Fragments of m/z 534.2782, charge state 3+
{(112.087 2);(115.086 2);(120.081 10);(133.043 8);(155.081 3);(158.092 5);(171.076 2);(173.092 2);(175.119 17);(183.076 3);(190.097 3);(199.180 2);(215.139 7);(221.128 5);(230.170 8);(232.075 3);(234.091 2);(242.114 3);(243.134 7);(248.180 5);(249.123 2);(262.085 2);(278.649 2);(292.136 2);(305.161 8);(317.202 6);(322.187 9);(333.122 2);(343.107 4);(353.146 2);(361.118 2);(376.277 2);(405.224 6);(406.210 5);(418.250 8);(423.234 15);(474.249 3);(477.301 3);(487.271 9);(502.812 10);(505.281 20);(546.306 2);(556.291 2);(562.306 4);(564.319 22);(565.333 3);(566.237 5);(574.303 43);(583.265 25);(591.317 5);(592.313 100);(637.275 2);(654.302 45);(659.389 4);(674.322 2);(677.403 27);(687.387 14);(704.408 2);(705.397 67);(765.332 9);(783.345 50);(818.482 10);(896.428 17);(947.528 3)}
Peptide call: [+229.1629]-STSSLLEAC[+57.0215]TFR
How sure: 99%
Theoretical neutral mass: 1599.8129 Da | Backbone bonds with an ion: 11 of 11 | Taxon: Homo sapiens | Termini: one end was not made by the enzyme | Residues the ladder does not order: none
Peaks accounted for: {"Imm-R-NH3": 112.087, "Imm-F": 120.081, "Imm-C(cam)": 133.043, "y1-NH3": 158.092, "y1": 175.119, "internal LE-CO": 215.139, "internal TF-CO": 221.128, "intact tag": 230.170, "internal AC[+57.0215]": 232.075, "internal C[+57.0215]T-CO": 234.091, "internal LE": 243.134, "internal TF": 249.123, "internal C[+57.0215]T": 262.085, "y4^2": 292.136, "y2-NH3": 305.161, "b1": 317.202, "y2": 322.187, "internal AC[+57.0215]T": 333.122, "internal EAC[+57.0215]-H2O": 343.107, "internal EAC[+57.0215]": 361.118, "y3-H2O": 405.224, "y3-NH3": 406.210, "b2": 418.250, "y3": 423.234, "b3-H2O": 487.271, "b3": 505.281, "a4": 564.319, "y4-NH3": 566.237, "b4-H2O": 574.303, "y4": 583.265, "b4": 592.313, "y5-NH3": 637.275, "y5": 654.302, "a5": 677.403, "b5-H2O": 687.387, "b5": 705.397, "y6-H2O": 765.332, "y6": 783.345, "b6": 818.482, "y7": 896.428, "b7": 947.528}

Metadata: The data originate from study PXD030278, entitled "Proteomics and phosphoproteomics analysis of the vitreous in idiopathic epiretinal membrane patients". The analysed material came from Homo sapiens. Sample conditions: material: vitreous humor. The proteins underwent trypsin digestion. Mass spectrometer: Orbitrap Exploris 480. Fragmentation method: HCD.